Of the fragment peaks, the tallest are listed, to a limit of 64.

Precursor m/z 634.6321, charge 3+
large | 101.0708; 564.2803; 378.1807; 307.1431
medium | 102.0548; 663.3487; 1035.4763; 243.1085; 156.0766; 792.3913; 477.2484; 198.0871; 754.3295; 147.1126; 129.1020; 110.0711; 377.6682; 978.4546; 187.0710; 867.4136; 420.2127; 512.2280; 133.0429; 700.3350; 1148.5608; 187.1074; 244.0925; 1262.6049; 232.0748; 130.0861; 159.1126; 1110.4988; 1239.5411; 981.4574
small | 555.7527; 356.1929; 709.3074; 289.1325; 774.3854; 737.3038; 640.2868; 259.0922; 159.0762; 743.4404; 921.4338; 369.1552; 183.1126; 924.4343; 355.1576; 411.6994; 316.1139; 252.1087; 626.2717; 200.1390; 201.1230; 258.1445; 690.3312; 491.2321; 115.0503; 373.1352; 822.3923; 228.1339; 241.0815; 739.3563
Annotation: 147.1126 (y1) | 307.1431 (y2) | 378.1807 (y3) | 477.2484 (y4) | 564.2803 (y5) | 663.3487 (y6) | 792.3913 (y7) | 921.4338 (y8) | 978.4546 (y9) | 1035.4763 (y10) | 1148.5608 (y11) | 1262.6049 (y12) | 700.3350 (y13++) | 243.1085 (b2) | 356.1929 (b3) | 640.2868 (b5) | 754.3295 (b6) | 377.6682 (b6++) | 867.4136 (b7) | 924.4343 (b8) | 981.4574 (b9) | 491.2321 (b9++) | 1110.4988 (b10) | 555.7527 (b10++) | 1239.5411 (b11) | 129.1020 (y1-H2O) | 130.0861 (y1-NH3) | 289.1325 (y2-H2O) | 774.3854 (y7-H2O) | 690.3312 (b6-CH4SO) | 737.3038 (b6-NH3) | 369.1552 (b6-NH3++) | 101.0708 (a1) | 115.0503 (GG internal) | 159.0762 (GE-CO internal) | 159.1126 (VS-CO internal) | 187.0710 (GE internal) | 187.1074 (VS internal) | 200.1390 (NL-CO internal) | 228.1339 (NL internal) | 232.0748 (AC[Carbamidomethyl] internal) | 241.0815 (EE-H2O internal) | 244.0925 (GGE internal) | 252.1087 (HN internal) | 258.1445 (SVA internal) | 259.0922 (EE internal) | 316.1139 (GEE internal) | 373.1352 (GGEE internal) | 512.2280 (NLM[Oxidation]H internal) | 102.0548 (immonium E) | 110.0711 (immonium H) | 133.0429 (immonium C(cam))
Candidate: [Carbamidomethyl]-ANLM[Oxidation]HNLGGEEVSVAC[Carbamidomethyl]K
Reliability: fair
Observed mass: 1900.874 Da

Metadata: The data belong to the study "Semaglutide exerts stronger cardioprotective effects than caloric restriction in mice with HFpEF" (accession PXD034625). Sample origin: Mus musculus. Aged female mice were fed a high-fat diet with angiotensin II infusion to model HFpEF, then treated with semaglutide, vehicle or pair feeding, and compared with chow controls. Left ventricle and plasma proteomes were measured. Recorded for this sample: material: blood plasma. For digestion, trypsin was used. Fragmentation mode: HCD.